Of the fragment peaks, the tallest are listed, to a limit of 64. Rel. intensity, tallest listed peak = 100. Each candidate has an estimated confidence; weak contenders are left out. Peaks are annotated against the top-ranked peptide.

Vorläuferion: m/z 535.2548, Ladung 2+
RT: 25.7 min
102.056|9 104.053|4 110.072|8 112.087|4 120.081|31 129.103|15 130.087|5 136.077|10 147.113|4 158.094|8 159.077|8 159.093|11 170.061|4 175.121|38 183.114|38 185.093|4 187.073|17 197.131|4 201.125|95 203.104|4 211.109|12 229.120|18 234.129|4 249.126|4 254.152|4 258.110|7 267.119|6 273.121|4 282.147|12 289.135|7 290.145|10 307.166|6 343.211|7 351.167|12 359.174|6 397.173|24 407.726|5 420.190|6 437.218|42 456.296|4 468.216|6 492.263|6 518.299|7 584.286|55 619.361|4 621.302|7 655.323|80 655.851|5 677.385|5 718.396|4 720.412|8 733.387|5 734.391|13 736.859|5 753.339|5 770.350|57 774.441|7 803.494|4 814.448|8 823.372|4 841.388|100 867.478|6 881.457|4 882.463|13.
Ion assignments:
  175.121 y1 +R
  290.145 y2 +D
  437.218 y3 +F
  584.286 y4 +F
  655.323 y5 +A
  770.350 y6 +D
  841.388 y7 +A
  229.120 b2 +EV
  158.094 y1-NH3
  273.121 y2-NH3
  420.190 y3-NH3
  823.372 y7-H2O
  211.109 b2-H2O
  282.147 b3-H2O
  397.173 b4-H2O
  468.216 b5-H2O
  102.056 a1
  201.125 a2
  159.077 AD-CO internal
  187.073 AD internal
  258.110 ADA internal
  112.087 imm(R-NH3)
  120.081 imm(F)
Assignment: EVADAFFDR (prob. 0.99)
Mods: none
Elemental formula: C48H68N12O16
Calculated monoisotopic mass: 1068.4876 Da
Explained intensity: 69%
Cleavages seen: 7 of 8
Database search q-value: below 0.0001
Source protein: 4Fe4S-binding SPASM domain protein (DEACI_2036, A0A8S0WGU8)
Location: 124-132
Organism: Acididesulfobacillus acetoxydans
Neutral mass: 1068.495 Da

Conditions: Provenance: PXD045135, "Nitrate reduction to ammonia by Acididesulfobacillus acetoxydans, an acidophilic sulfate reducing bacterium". Species: Acididesulfobacillus acetoxydans. The enzyme used for digestion was trypsin. Instrument: Orbitrap Exploris 480, HCD.